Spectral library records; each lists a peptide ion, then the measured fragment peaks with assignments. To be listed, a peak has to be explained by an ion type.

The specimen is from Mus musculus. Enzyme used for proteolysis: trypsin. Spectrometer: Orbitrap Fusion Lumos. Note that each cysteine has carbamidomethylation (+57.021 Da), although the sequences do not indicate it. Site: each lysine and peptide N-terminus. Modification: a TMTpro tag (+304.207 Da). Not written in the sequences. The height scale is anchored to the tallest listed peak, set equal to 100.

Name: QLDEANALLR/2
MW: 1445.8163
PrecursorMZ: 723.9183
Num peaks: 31
112.09 5 R-NH3 immonium
158.09 12 y1-NH3
175.12 65 y1
186.09 9 int(AN)
245.08 3 int(DE)
257.13 5 int(ANA)
271.18 12 y2-NH3
288.20 9 y2
305.22 7 tag ion
358.16 4 int(LDE)
384.26 4 y3-NH3
386.17 4 int(EANA)
401.29 4 y3
405.28 10 a1
433.28 26 b1
472.32 10 y4
546.36 9 b2
569.35 9 y5-NH3
586.37 7 y5
657.41 37 y6
661.39 26 b3
768.44 7 y7-H2O
786.45 100 y7
790.43 25 b4
861.47 19 b5
884.45 7 y8-NH3
901.48 13 y8
975.52 18 b6
1014.56 19 y9
1046.55 19 b7
1159.63 5 b8
Estimated confidence: very strong

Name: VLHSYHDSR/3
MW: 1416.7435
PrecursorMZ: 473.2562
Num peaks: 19
110.07 100 H immonium
136.08 6 Y immonium
158.09 4 y1-NH3
175.12 17 y1
253.10 9 int(HD)
257.62 4 y4 2+
262.15 44 y2
305.22 8 tag ion
327.72 6 b3 2+
362.23 6 b4-H2O 2+
371.23 3 b4 2+
376.29 8 a1
377.18 5 y3
404.29 37 b1
514.24 10 y4
517.37 34 b2
677.30 7 y5
764.33 16 y6
901.39 4 y7
Estimated confidence: very strong

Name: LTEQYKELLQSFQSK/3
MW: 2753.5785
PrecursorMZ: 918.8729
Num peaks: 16
120.08 20 F immonium
136.08 8 Y immonium
305.22 43 tag ion
390.31 41 a1
418.30 100 b1
451.32 59 y1
519.35 6 b2
538.36 15 y2
648.40 10 b3
649.39 8 y3-NH3
666.41 13 y3
750.94 10 b7 2+
776.45 9 b4
807.48 9 b8 2+
813.48 7 y4
900.51 13 y5
Estimated confidence: very strong

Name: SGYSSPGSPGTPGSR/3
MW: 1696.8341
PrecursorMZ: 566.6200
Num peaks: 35
136.08 28 Y immonium
155.08 46 int(PG)
157.10 5 int(SP-CO)
175.12 12 y1
185.09 5 int(SP)
208.62 8 y4 2+
224.10 14 int(SPG-H2O)
242.11 28 int(SPG)
256.13 7 int(PGT)
259.14 3 y5 2+
305.22 7 tag ion
319.17 5 y3
327.18 5 y7-H2O 2+
336.18 12 y7 2+
392.25 9 b1
399.20 24 y4-NH3
416.23 46 y4
431.26 4 b2-H2O
449.27 40 b2
517.28 11 y5
556.29 5 y6-H2O
574.30 35 y6
584.34 20 a3
612.33 40 b3
653.34 8 y7-H2O
671.35 100 y7
681.36 28 b4-H2O
699.37 33 b4
768.39 27 b5-H2O
786.40 29 b5
797.40 6 y9-H2O
815.40 38 y9
894.45 5 y10-H2O
912.46 27 y10
940.48 4 b7
Estimated confidence: very strong